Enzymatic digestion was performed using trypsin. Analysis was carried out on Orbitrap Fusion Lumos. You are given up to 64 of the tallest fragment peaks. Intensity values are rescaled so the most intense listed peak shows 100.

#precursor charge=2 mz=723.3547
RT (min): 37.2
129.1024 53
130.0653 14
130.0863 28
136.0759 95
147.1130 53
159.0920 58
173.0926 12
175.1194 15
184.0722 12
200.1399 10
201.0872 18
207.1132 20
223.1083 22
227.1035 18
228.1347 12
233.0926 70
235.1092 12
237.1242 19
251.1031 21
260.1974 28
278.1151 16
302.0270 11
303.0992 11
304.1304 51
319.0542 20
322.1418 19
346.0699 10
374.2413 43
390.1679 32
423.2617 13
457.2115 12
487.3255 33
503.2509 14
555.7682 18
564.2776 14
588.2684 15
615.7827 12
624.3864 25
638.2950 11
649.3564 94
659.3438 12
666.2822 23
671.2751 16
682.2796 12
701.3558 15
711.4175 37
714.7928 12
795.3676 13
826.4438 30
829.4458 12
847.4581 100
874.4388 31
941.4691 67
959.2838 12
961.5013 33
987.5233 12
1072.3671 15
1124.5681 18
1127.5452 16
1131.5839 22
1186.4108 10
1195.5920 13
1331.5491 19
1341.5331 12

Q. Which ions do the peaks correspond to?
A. 147.1130 (y1 +K); 260.1974 (y2 +I); 423.2617 (y3 +Y); 649.3564 (y5 +PE); 847.4581 (y7 +PT); 961.5013 (y8 +N); 1124.5681 (y9 +Y); 1195.5920 (y10 +A); 251.1031 (b2 +YS); 322.1418 (b3 +A); 129.1024 (y1-H2O); 130.0863 (y1-NH3); 829.4458 (y7-H2O); 233.0926 (b2-H2O); 304.1304 (b3-H2O); 223.1083 (a2); 207.1132 (AY-CO internal); 227.1035 (PE internal); 235.1092 (AY internal); 278.1151 (YN internal); 390.1679 (PEY internal); 503.2509 (PEYI internal); 588.2684 (PTPEY internal); 701.3558 (PTPEYI internal); 136.0759 (Y immonium)

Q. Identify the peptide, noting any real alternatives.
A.
1. YSAYNPTPEYIK 99%

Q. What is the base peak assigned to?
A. The peak at m/z 847.4581 is y7: the last 7 residues (PTPEYIK), charge 1+.

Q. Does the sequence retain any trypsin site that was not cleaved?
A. No.